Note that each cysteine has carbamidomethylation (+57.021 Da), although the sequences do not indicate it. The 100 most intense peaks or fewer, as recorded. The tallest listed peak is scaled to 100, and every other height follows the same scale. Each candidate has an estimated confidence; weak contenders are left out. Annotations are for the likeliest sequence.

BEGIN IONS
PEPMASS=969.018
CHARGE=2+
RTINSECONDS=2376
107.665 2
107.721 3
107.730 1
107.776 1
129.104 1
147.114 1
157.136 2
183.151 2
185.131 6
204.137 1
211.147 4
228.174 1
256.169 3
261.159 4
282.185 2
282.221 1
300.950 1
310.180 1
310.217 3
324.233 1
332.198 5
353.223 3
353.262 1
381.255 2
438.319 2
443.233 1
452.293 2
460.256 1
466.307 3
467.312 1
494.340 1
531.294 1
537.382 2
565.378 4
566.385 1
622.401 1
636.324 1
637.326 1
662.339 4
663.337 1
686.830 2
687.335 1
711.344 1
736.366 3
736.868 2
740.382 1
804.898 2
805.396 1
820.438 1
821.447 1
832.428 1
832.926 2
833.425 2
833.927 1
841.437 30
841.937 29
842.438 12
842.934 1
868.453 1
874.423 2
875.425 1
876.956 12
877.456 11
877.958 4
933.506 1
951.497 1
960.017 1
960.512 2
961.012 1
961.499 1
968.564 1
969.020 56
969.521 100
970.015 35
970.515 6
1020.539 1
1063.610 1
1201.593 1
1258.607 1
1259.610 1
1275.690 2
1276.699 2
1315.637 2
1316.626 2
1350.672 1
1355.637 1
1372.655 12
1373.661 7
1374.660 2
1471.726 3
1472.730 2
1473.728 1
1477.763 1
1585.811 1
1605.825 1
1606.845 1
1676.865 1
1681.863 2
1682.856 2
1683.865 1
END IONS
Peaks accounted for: 129.104 = y1-H2O+; 147.114 = y1+; 157.136 = a2+; 183.151 = int. PL-CO; 185.131 = b2+; 204.137 = y2+; 211.147 = int. PL; 228.174 = a3+; 256.169 = b3+; 261.159 = y3+; 282.185 = int. IAP; 310.217 = int. PLV; 332.198 = y4+; 353.223 = b4+; 381.255 = int. APLV; 443.233 = y5-NH3+; 460.256 = y5+; 466.307 = b5+; 467.312 = b5+ isotope; 531.294 = y6+; 537.382 = a6+; 565.378 = b6+; 566.385 = b6+ isotope; 622.401 = b7+; 662.339 = y7+; 663.337 = y7+ isotope; 686.830 = y16++; 687.335 = y16++ isotope; 736.366 = y17++; 736.868 = y17++ isotope; 832.428 = y19-H2O++; 832.926 = y19-NH3++; 833.425 = y19-NH3++ isotope; 833.927 = y19-NH3++ 2nd isotope; 841.437 = y19++; 841.937 = y19++ isotope; 842.438 = y19++ 2nd isotope; 842.934 = y19++ 3rd isotope; 868.453 = y20-NH3++; 874.423 = y9+; 875.425 = y9+ isotope; 876.956 = y20++; 877.456 = y20++ isotope; 877.958 = y20++ 2nd isotope; 933.506 = y21++; 960.017 = precursor-H2O++; 960.512 = precursor-NH3++; 961.012 = precursor-NH3++ isotope; 969.020 = precursor++; 969.521 = precursor++ isotope; 970.015 = precursor++ 2nd isotope; 970.515 = precursor++ 3rd isotope; 1063.610 = b13+; 1201.593 = y13+; 1258.607 = y14+; 1259.610 = y14+ isotope; 1275.690 = b15+; 1276.699 = b15+ isotope; 1315.637 = y15+; 1355.637 = y16-NH3+; 1372.655 = y16+; 1373.661 = y16+ isotope; 1374.660 = y16+ 2nd isotope; 1471.726 = y17+; 1472.730 = y17+ isotope; 1473.728 = y17+ 2nd isotope; 1477.763 = b17+; 1605.825 = b18+; 1676.865 = b19+; 1681.863 = y19+; 1682.856 = y19+ isotope; 1683.865 = y19+ 2nd isotope
Possible peptides:
* AIAPLVGGGGGGRPDMAQAGGK [0.99]
Mods: none | Theoretical neutral mass: 1935.9949 Da | Explained intensity: 93% | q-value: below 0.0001 | Source protein: Alanine--tRNA ligase (alaS, A0A7Z8CXM3) | Protein positions: 841-862 | Order not fixed by the main ion series: G10-R13, P14-D15

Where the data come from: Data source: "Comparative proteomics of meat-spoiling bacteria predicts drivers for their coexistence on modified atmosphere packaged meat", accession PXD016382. Conditions of this sample: material: bacterial cells; medium: meat simulation medium; time: exponential growth phase. The proteins had been digested by trypsin. Fragment spectra were generated by HCD and measured on Q Exactive HF-X.